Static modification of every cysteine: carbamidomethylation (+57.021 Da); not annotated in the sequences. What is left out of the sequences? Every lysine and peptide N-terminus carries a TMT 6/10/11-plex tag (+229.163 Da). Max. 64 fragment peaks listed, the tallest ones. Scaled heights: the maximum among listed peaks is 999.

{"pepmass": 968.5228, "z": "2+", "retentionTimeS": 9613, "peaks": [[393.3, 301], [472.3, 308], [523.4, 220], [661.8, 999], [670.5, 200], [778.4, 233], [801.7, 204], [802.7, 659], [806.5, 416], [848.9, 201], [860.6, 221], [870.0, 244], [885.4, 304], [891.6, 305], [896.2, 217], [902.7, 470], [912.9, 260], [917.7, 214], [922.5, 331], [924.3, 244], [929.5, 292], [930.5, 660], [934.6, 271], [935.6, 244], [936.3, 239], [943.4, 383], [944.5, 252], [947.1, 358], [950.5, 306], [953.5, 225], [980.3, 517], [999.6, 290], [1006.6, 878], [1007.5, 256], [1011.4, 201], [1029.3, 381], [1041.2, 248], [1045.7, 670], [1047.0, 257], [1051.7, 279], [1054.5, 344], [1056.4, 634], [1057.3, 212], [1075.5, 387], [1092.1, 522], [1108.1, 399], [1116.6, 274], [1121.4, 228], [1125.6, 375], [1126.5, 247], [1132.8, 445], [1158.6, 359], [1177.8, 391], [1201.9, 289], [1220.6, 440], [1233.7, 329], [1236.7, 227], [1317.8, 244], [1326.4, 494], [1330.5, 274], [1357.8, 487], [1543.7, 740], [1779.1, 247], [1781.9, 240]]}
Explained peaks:
393.3  b1
472.3  y4
523.4  y9(2+)
670.5  y12-18(2+)
778.4  b4
801.7  y7
891.6  b5
930.5  y8
1006.6  b6
1007.5  b6 iso1
1045.7  y9
1158.6  y10
1236.7  b8
1317.8  b9-18
1357.8  y12
1543.7  y13
First choice: YWAQLDETVEALLR, 99%
Modified residues: only the fixed ones
Calculated mass: 1935.0305 Da
Mass error: +0.3 ppm
Bonds covered: 8 of 13
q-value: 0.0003
Protein: E3 ubiquitin-protein ligase BRE1B (RNF40, O75150)
Species: Homo sapiens
Precursor neutral mass: 1935.031 Da
Residues whose order the peaks leave open: A3-Q4, V9-E10, A11-R14

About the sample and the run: Organism(s): Homo sapiens. Experimental condition: fraction: 18. The digestion used trypsin. Spectra were acquired by CID fragmentation; the instrument was Orbitrap Fusion Lumos. MS2 resolution: low (0.5 m/z tolerance).